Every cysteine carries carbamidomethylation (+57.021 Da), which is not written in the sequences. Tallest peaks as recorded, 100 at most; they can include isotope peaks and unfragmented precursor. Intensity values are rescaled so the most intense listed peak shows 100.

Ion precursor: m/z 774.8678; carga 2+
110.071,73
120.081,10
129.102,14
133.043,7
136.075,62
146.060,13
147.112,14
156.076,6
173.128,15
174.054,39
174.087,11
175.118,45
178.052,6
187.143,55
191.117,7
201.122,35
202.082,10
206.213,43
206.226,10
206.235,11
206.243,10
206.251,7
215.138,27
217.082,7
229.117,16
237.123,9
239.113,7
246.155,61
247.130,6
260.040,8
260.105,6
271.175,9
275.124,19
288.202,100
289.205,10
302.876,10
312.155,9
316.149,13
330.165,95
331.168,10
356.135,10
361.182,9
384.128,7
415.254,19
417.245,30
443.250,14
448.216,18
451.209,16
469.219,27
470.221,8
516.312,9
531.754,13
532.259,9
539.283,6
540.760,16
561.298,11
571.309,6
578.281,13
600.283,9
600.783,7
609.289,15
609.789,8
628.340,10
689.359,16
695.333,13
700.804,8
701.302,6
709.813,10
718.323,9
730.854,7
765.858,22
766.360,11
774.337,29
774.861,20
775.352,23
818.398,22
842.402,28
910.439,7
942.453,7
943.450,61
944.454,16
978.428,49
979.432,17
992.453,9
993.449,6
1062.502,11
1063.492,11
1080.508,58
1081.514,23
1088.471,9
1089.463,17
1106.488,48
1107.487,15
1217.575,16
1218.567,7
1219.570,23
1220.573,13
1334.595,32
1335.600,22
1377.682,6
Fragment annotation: none made
Assignment: unassigned

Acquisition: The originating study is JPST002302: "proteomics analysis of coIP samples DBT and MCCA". The sample under study is from Mus musculus. Conditions of this sample: genotype: wild type; treatment: anti-MCCA antibody pull-down. Protease for the digest: trypsin. Spectra from Q Exactive, fragmentation method HCD.